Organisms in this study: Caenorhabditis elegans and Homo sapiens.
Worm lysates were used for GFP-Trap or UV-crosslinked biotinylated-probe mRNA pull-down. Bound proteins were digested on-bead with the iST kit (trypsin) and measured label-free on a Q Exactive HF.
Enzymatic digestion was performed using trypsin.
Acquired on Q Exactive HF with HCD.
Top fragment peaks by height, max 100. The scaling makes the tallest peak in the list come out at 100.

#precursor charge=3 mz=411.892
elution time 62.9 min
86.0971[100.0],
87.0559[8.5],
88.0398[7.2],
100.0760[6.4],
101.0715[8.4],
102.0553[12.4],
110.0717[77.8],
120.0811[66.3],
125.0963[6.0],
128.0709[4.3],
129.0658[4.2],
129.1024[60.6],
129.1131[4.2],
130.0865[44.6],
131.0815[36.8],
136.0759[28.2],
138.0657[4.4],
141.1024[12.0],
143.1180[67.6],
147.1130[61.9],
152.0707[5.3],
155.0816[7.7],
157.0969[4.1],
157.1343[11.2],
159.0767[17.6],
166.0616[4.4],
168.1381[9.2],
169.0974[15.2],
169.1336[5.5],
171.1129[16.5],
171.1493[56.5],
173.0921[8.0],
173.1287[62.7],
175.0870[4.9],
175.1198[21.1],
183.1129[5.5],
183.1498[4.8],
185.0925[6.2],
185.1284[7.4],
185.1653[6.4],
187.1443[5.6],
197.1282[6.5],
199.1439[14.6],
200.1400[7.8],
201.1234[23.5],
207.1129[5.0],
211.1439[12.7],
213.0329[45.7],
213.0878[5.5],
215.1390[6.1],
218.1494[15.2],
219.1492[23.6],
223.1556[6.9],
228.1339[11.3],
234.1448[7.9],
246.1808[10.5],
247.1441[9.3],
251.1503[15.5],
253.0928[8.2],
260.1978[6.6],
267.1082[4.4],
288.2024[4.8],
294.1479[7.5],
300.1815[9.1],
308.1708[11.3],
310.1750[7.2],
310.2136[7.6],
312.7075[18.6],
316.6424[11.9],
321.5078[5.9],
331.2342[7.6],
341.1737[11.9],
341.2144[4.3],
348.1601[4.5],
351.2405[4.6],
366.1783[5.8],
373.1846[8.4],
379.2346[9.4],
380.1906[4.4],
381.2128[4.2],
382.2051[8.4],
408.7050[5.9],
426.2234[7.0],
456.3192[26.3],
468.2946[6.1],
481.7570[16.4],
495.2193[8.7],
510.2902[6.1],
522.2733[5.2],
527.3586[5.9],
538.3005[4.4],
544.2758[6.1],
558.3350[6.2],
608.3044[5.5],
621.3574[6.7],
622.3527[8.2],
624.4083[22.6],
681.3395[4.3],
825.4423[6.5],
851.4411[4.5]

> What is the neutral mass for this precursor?
In daltons, 1232.654, from (m/z − 1.00728) × 3.

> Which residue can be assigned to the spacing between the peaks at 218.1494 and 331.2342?
A difference of 113.0848 is observed; it matches leucine or isoleucine (L/I), residue mass 113.0841.

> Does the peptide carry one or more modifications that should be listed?
Modifications to report: none.

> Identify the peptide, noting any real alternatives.
SALHDIEHLAK
Conf.: almost certain

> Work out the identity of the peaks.
86.0971  L/I immonium
110.0717  H immonium
147.1130  y1
129.1024  y1-H2O
130.0865  y1-NH3
131.0815  a2
201.1234  y2-NH3
159.0767  b2
481.7570  y8++
218.1494  y2
102.0553  E immonium
495.2193  internal-HDIE
200.1400  y2-H2O
331.2342  y3
88.0398  D immonium
825.4423  y7
468.2946  y4
544.2758  b10++
321.5078  y8+++
366.1783  internal-LHD
380.1906  internal-IEH
538.3005  y9++